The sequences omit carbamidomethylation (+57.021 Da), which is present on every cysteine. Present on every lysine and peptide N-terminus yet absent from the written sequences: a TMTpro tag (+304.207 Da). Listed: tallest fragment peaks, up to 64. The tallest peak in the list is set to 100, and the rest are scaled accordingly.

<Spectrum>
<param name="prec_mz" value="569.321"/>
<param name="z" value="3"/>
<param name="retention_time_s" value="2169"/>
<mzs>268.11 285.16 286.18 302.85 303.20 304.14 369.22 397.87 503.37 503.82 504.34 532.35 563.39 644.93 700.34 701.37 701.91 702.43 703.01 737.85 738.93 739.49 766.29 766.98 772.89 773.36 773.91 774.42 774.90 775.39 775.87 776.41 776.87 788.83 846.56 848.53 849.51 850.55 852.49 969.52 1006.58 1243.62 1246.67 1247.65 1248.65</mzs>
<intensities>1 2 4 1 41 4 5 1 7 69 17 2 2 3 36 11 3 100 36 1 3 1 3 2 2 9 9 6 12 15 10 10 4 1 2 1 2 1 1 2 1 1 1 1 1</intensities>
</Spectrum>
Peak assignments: 303.20 -> y2+ | 700.34 -> y6+ | 969.52 -> y9+ | 369.22 -> b1++ | 503.82 -> b4++ | 532.35 -> b5++ | 644.93 -> b7++ | 702.43 -> b8++ | 766.29 -> b9++ | 286.18 -> y2-NH3+ | 563.39 -> p-H2O+++ | 701.37 -> y6+ isotope
Peptide: KGPDGPQDQR, 0.99
Mods: only the fixed ones | Molecular formula: C60[13C]14H122N18[15N]4O23 | Monoisotopic mass: 1704.9404 Da | Intensity explained: 62% | Organism: Streptomyces formicae | Precursor neutral mass: 1704.941 Da | Stretches of unproven order: G2-D4, P6-Q7

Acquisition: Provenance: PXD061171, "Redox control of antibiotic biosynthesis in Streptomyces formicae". Source organism: Streptomyces formicae. Conditions of this sample: material: whole-cell biomass; medium: SFM agar; time: 5 days growth. The digesting enzyme was trypsin. Note that the data were acquired on Orbitrap Eclipse with CID fragmentation. MS2 resolution: low (0.5 m/z tolerance).